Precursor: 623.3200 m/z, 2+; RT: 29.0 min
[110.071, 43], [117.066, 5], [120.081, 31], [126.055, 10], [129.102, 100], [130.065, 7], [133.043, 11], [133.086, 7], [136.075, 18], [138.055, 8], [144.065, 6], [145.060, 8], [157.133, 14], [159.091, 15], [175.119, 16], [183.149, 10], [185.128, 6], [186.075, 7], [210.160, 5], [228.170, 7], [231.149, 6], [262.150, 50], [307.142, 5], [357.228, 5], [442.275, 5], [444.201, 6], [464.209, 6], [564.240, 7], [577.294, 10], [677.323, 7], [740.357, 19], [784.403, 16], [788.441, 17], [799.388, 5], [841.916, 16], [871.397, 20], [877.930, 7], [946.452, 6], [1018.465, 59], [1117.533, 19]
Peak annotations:
120.081  imm(F)
136.075  imm(Y)
175.119  y1
210.160  b2-H2O
228.170  b2
262.150  y2
357.228  b3-H2O
464.209  y4
577.294  y5
740.357  y6
871.397  y7
1018.465  y8
1117.533  y9
Best match: KVFMYLSDSR (very high)
Modified residues: none | Formula: C56H88N14O16S | Protein match: Uromodulin (UMOD, P07911) | Protein's organism: Homo sapiens | Order not shown by the fragments: S7-D8

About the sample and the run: Organism: Homo sapiens. Recorded for this sample: material: urine; clinical group: healthy; extract: protein fraction (ultrafiltration retentate, digested); fraction: fraction 7-9; method: LC-MS/MS, Q Exactive. Which fragmentation method? HCD.